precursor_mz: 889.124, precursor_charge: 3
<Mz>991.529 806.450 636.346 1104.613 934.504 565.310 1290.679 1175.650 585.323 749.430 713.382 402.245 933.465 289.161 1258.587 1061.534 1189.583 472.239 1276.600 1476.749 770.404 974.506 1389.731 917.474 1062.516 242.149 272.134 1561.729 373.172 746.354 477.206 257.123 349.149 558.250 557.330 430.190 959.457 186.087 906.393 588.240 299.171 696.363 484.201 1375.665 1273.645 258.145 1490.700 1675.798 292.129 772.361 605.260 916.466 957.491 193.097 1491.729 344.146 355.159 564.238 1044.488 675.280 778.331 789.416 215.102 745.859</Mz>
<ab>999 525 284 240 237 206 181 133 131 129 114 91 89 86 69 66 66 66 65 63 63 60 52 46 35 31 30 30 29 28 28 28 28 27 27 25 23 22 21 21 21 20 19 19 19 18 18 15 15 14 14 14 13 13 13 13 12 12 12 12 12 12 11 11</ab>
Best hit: KEDVIQGYQQSVDALGQGLAYINR
Assignment confidence: 0.99
Bond coverage: 20 of 23 | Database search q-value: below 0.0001 | Protein: DUF676 domain-containing protein (SMACR_07853, A0A8S8ZFI6) | Residues: 250-273 | Protein's organism: Sordaria macrospora | Residues whose order the peaks leave open: K1-E2, S11-V12, N23-R24
Peak labels:
mz,ion
186.09,int. QG
215.10,int. DV
242.15,int. IQ
257.12,int. QQ
258.15,b2
272.13,y2-NH3
289.16,y2
292.13,int. YQ
299.17,int. IQG
344.15,int. EDV
349.15,int. QGY
355.16,b3-H2O
373.17,b3
402.25,y3
430.19,int. QSVD
472.24,b4
477.21,int. QGYQ
557.33,a5
565.31,y4
585.32,b5
636.35,y5
713.38,b6
745.86,b13²⁺
749.43,y6
770.40,b7
789.42,y7-NH3
806.45,y7
917.47,y8-NH3
933.47,b8
934.50,y8
974.51,y9-NH3
991.53,y9
1044.49,b9-NH3
1061.53,b9
1104.61,y10
1175.65,y11
1189.58,b10
1273.65,y12-NH3
1290.68,y12
1490.70,b13

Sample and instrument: The biological source of the sample is Sordaria macrospora. Sample details: strain: R19027 (wild type); genotype: wild type; genome: PRJNA391581; material: mycelium; time: 7 days; medium: BMM liquid medium; method: trypsin digestion, pH 8. The digest was prepared with trypsin.